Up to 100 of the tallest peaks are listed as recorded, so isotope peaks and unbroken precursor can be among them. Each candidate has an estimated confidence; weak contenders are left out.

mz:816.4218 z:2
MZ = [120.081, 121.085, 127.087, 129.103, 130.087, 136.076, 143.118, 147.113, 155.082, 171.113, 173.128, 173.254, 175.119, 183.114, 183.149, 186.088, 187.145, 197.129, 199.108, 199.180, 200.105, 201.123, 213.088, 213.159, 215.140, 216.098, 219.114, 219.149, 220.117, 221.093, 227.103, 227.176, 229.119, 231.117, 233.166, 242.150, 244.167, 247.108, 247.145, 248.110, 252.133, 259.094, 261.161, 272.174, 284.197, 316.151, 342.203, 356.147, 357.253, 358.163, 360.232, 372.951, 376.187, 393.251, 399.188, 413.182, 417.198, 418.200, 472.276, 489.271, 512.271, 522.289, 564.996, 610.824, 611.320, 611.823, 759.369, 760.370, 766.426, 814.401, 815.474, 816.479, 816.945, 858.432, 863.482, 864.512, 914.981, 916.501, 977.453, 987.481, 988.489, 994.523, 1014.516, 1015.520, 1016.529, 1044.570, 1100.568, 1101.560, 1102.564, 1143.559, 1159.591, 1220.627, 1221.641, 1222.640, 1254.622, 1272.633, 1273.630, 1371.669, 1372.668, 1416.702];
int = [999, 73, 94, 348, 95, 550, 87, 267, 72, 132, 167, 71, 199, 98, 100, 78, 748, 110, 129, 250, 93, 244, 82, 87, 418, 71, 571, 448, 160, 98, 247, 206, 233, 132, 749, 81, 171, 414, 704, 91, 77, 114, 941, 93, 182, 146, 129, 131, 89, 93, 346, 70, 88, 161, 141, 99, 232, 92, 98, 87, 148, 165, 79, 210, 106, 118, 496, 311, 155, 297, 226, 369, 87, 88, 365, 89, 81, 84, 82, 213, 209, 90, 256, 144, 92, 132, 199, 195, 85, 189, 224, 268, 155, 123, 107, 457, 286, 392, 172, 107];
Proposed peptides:
- IFVEESIYEEFVK - 0.90
Modifications: none; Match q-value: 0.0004; Taxon: Mus musculus; Observed mass: 1630.829 Da
Peak annotations: y1+ (147.11); y3+ (393.25); y4+ (522.29); y6+ (814.40); y8+ (1014.52); y9+ (1143.56); y11+ (1371.67); b2+ (261.16); b3+ (360.23); b4+ (489.27); y1-H2O+ (129.10); y1-NH3+ (130.09); y6-NH3++ (399.19); a2+ (233.17); int(VEE) (358.16); int(FVE) (376.19); F immonium (120.08); Y immonium (136.08); F immonium isotope (121.09); y8+ isotope (1015.52); y8+ 2nd isotope (1016.53); y11+ isotope (1372.67)

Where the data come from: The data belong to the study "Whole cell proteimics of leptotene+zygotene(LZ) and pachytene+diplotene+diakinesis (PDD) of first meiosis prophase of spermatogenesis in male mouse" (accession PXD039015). Sample from Mus musculus. Protease used: trypsin. Acquired on Q Exactive Plus with HCD.